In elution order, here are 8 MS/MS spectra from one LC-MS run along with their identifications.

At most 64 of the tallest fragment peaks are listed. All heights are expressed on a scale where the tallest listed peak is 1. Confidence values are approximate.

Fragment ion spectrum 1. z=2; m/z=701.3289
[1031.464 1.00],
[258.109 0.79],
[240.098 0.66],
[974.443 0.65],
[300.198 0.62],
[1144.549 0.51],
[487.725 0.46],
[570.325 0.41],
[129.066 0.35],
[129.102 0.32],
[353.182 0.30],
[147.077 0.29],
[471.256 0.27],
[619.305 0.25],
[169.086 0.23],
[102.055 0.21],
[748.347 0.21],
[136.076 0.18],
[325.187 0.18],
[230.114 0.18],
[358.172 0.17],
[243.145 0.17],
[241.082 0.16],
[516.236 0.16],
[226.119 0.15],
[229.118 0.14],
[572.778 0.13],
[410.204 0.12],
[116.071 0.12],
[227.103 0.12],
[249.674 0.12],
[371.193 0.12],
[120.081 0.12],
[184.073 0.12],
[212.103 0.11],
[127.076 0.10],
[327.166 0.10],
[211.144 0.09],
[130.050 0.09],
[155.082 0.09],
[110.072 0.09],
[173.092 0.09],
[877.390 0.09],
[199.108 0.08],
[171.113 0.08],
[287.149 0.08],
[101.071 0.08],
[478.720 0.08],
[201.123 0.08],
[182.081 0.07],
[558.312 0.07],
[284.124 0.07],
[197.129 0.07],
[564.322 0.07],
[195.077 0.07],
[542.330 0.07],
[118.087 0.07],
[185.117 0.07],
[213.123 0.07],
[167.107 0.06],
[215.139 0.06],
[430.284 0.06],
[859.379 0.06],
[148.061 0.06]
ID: EQLGPEESREEV (high, 99%)
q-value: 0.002 | Neutral mass: 1400.643 Da
Identified fragments: 101.071 Q immonium | 102.055 a1+ | 118.087 y1+ | 155.082 int. GP | 171.113 int. LG | 199.108 int. PE-CO | 227.103 int. PE | 229.118 y2-H2O+ | 230.114 a2+ | 240.098 b2-H2O+ | 241.082 b2-NH3+ | 258.109 b2+ | 284.124 int. GPE | 353.182 b3-H2O+ | 371.193 b3+ | 410.204 b4-H2O+ | 478.720 y8-H2O++ | 487.725 y8++ | 516.236 y9++ | 572.778 y10++ | 619.305 y5+ | 748.347 y6+ | 859.379 y7-H2O+ | 877.390 y7+ | 974.443 y8+ | 1031.464 y9+ | 1144.549 y10+

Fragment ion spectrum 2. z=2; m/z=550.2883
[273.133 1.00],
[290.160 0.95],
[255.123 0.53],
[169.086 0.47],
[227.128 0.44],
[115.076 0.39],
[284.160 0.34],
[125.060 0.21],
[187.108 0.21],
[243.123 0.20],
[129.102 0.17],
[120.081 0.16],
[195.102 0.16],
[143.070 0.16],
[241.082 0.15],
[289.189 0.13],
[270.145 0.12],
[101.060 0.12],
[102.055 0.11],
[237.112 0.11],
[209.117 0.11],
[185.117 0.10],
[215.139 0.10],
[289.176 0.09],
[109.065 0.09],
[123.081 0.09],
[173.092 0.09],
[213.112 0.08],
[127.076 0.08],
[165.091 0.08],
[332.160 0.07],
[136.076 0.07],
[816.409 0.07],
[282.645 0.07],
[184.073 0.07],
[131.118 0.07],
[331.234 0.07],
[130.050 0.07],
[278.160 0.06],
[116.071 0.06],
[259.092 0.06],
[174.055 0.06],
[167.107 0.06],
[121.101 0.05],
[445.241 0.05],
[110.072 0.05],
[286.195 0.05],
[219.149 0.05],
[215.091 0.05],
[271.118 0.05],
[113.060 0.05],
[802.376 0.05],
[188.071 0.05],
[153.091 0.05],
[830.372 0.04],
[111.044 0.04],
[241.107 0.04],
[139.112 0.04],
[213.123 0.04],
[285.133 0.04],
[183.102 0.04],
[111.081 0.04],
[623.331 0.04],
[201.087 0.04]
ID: (ac)-SELNTKTPPA (fairly high, 90%)
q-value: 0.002 | Neutral mass: 1098.562 Da
Identified fragments: 102.055 a1+ | 130.050 b1+ | 187.108 y2+ | 241.082 b2-H2O+ | 259.092 b2+ | 284.160 y3+ | 816.409 b7+

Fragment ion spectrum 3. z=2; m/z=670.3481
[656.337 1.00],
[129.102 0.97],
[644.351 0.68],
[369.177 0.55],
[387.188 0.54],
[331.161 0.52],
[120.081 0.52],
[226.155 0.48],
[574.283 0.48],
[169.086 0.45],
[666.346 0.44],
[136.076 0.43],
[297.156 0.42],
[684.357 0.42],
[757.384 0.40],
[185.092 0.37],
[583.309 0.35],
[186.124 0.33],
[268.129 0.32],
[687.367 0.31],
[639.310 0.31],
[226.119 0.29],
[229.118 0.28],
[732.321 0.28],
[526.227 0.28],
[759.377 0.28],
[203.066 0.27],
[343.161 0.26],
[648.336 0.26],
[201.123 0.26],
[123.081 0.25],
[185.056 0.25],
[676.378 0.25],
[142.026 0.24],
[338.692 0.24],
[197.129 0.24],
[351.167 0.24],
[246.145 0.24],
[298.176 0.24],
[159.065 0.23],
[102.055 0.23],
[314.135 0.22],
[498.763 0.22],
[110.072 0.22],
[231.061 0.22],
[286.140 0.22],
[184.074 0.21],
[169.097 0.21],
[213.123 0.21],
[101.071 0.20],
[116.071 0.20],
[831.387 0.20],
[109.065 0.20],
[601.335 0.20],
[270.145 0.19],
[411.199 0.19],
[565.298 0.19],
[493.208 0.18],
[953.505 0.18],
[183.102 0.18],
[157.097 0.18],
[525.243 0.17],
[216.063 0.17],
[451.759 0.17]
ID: PSTTPVTPAQNNL (high, 99%)
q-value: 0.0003 | Neutral mass: 1338.682 Da
Identified fragments: 101.071 Q immonium | 157.097 a2+ | 185.092 b2+ | 229.118 y2-NH3+ | 246.145 y2+ | 268.129 b3-H2O+ | 270.145 int. TPA | 286.140 b3+ | 297.156 int. PAQ | 298.176 int. TPV | 343.161 y3-NH3+ | 369.177 b4-H2O+ | 387.188 b4+ | 411.199 int. PAQN | 525.243 int. PAQNN | 565.298 b6-H2O+ | 583.309 b6+ | 639.310 y6-NH3+ | 656.337 y6+ | 666.346 b7-H2O+ | 684.357 b7+ | 757.384 y7+ | 953.505 y9+

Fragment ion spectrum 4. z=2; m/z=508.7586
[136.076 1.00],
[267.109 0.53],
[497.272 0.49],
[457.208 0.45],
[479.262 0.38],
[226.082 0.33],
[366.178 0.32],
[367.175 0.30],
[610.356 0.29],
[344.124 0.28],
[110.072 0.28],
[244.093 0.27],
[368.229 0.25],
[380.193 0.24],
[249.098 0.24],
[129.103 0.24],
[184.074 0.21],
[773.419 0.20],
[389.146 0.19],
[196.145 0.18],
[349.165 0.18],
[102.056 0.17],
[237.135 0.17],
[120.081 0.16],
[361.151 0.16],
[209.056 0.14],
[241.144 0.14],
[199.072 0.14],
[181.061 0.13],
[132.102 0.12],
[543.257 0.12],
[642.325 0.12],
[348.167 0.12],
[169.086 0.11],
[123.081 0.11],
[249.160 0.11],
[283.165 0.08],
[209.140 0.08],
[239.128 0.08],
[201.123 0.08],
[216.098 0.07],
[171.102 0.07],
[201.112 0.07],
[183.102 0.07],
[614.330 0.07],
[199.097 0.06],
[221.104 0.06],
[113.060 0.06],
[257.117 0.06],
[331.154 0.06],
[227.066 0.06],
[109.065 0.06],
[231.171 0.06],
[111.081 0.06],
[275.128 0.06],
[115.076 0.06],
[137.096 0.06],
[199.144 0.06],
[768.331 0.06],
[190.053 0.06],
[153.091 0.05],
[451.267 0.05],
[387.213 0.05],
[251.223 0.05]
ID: ENYIEHVL (high, 99%)
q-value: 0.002 | Neutral mass: 1015.503 Da
Identified fragments: 102.056 a1+ | 110.072 H immonium | 132.102 y1+ | 136.076 Y immonium | 209.140 int. HV-CO | 216.098 a2+ | 226.082 b2-H2O+ | 227.066 b2-NH3+ | 231.171 y2+ | 237.135 int. HV | 244.093 b2+ | 249.098 int. EH-H2O | 267.109 int. EH | 348.167 int. EHV-H2O | 366.178 int. EHV | 368.229 y3+ | 380.193 int. IEH | 387.213 y6++ | 389.146 b3-H2O+ | 479.262 y4-H2O+ | 497.272 y4+ | 543.257 int. YIEH | 610.356 y5+ | 768.331 b6-H2O+ | 773.419 y6+

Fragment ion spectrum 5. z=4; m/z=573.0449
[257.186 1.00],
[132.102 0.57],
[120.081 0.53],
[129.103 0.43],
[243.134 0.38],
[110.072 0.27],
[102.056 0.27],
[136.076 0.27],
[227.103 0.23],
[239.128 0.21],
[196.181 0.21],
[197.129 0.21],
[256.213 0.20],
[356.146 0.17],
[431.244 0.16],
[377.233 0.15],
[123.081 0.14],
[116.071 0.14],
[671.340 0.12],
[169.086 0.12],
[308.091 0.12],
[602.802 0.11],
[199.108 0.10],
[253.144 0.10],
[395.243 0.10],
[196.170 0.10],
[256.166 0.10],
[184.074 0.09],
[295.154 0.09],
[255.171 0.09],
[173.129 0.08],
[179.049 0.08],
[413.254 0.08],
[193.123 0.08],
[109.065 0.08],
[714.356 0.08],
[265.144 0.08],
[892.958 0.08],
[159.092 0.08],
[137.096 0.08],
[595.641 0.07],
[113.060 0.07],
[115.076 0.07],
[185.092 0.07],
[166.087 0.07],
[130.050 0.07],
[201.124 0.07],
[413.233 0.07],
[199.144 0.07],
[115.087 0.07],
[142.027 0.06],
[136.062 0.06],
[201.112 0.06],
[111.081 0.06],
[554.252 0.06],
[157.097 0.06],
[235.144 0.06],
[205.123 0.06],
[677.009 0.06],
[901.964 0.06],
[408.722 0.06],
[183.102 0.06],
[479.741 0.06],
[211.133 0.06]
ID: EKDRFSVNLDVKHFSPEEL (fairly high, 90%)
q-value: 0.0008 | Neutral mass: 2288.150 Da
Identified fragments: 102.056 a1+ | 110.072 H immonium | 120.081 F immonium | 132.102 y1+ | 243.134 y2-H2O+ | 265.144 b4++ | 356.146 b3-NH3+ | 413.233 int. KHF | 479.741 b8-H2O++ | 602.802 b10++ | 677.009 b17+++ | 714.356 y12++ | 892.958 b15-H2O++ | 901.964 b15++

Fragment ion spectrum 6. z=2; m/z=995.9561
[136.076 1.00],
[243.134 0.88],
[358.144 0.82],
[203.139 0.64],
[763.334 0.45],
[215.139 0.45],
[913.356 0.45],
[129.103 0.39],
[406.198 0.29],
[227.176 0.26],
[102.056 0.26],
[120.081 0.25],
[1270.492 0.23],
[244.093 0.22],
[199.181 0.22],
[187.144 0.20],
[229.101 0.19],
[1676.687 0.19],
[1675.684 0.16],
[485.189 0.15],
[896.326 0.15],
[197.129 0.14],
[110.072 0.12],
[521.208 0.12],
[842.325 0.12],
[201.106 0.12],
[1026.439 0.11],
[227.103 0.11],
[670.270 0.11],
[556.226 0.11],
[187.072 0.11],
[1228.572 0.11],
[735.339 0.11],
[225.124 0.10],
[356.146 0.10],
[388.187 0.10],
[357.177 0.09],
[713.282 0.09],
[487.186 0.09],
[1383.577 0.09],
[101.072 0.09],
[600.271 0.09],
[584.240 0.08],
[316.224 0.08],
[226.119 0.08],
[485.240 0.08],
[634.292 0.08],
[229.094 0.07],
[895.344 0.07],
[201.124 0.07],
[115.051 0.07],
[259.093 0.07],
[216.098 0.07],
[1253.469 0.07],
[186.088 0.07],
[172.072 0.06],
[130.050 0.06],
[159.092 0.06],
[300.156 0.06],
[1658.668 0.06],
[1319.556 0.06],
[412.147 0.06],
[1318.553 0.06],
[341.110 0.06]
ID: ELYPMEPEEEANGGEILA (fairly high, 90%)
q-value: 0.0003 | Neutral mass: 1989.898 Da
Identified fragments: 102.056 a1+ | 115.051 int. GG | 136.076 Y immonium | 172.072 int. NG | 186.088 int. AN | 187.072 int. GE | 199.181 int. IL-CO | 201.106 int. PM-CO | 203.139 y2+ | 215.139 a2+ | 225.124 b2-H2O+ | 227.103 int. EP | 227.176 int. IL | 229.094 int. NGG | 229.101 int. PM | 243.134 b2+ | 244.093 int. GGE | 259.093 int. EE | 300.156 int. GEI | 316.224 y3+ | 356.146 int. EPE | 357.177 int. GGEI | 358.144 int. PME | 388.187 b3-H2O+ | 406.198 b3+ | 485.189 int. EPEE | 485.240 b4-H2O+ | 487.186 int. MEPE | 521.208 int. YPME | 556.226 int. PEEEA | 584.240 int. PMEPE | 634.292 b5+ | 670.270 int. PEEEAN | 713.282 int. PMEPEE | 735.339 a6+ | 763.334 b6+ | 1228.572 y12+ | 1318.553 b11+ | 1319.556 b11+ iso1 | 1658.668 b15-NH3+ | 1675.684 b15+ | 1676.687 b15+ iso1

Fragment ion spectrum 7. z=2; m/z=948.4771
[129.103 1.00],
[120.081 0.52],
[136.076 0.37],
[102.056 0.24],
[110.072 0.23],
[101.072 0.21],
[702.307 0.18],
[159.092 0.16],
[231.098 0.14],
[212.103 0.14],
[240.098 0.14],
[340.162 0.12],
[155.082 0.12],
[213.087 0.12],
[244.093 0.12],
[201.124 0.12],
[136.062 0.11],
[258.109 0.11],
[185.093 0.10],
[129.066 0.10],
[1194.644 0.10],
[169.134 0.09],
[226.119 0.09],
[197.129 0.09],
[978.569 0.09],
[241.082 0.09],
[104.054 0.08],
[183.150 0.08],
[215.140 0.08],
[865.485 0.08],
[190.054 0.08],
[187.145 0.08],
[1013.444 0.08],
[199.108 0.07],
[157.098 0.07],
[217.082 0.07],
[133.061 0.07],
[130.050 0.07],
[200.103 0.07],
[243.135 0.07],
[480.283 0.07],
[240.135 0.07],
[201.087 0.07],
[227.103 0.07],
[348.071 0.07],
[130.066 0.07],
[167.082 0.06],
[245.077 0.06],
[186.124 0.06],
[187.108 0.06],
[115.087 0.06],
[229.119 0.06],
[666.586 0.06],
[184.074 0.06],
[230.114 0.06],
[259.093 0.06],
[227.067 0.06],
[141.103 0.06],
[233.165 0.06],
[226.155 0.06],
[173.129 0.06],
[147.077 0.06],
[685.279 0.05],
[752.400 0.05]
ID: KYFLAELLSEPNQTEN (fairly high, 90%)
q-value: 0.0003 | Neutral mass: 1894.940 Da
Identified fragments: 101.072 Q immonium | 102.056 E immonium | 120.081 F immonium | 133.061 y1+ | 136.076 Y immonium | 244.093 y2-H2O+ | 245.077 y2-NH3+ | 340.162 int. PNQ | 685.279 y6-NH3+ | 702.307 y6+ | 752.400 b6+ | 865.485 b7+ | 978.569 b8+ | 1194.644 b10+

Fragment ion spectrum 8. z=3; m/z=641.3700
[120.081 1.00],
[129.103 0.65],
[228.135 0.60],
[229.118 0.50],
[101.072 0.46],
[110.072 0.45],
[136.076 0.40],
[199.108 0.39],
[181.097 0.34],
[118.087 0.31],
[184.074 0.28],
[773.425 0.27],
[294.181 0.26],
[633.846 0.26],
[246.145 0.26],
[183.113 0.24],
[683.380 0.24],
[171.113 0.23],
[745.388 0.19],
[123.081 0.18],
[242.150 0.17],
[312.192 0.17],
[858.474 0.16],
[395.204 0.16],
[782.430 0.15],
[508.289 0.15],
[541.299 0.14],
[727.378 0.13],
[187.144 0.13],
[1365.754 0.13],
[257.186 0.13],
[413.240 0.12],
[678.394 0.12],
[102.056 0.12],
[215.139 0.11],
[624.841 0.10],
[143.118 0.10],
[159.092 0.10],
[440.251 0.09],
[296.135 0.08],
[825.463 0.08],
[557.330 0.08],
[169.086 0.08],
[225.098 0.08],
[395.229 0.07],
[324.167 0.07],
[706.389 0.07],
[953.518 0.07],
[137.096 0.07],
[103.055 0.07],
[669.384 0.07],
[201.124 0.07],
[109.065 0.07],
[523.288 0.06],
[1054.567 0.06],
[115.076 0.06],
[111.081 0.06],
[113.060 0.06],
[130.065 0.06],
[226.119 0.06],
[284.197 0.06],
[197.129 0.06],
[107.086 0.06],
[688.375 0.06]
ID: PTLTGAFGILASHVPTLQV (fairly high, 90%)
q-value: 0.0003 | Neutral mass: 1921.088 Da
Identified fragments: 101.072 Q immonium | 110.072 H immonium | 118.087 y1+ | 120.081 F immonium | 171.113 a2+ | 181.097 b2-H2O+ | 187.144 int. TL-CO | 197.129 int. VP | 199.108 b2+ | 215.139 int. TL | 225.098 int. SH | 228.135 y2-H2O+ | 229.118 y2-NH3+ | 242.150 int. LQ | 246.145 y2+ | 284.197 a3+ | 294.181 b3-H2O+ | 296.135 int. ASH | 312.192 b3+ | 324.167 int. SHV | 395.204 int. ASHV | 395.229 b4-H2O+ | 413.240 b4+ | 440.251 int. PTLQ | 523.288 b6-H2O+ | 541.299 b6+ | 557.330 y5+ | 624.841 b13-H2O++ | 633.846 b13++ | 683.380 b14++ | 727.378 b8-H2O+ | 745.388 b8+ | 773.425 b16-H2O++ | 782.430 b16++ | 858.474 b9+ | 1365.754 b14+

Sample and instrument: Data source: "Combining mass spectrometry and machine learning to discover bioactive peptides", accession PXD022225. Sample from Mus musculus. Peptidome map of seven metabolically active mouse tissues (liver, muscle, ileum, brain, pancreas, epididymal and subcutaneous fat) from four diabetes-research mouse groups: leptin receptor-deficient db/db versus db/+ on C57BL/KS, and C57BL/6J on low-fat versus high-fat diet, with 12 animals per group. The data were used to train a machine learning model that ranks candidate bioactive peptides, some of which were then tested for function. Recorded for this sample: material: brain; strain: C57BL/KS; genotype: Lepr db/+; health: lean control; time: age 15 weeks. No protease was used to prepare these peptides. Fragmentation technique: HCD.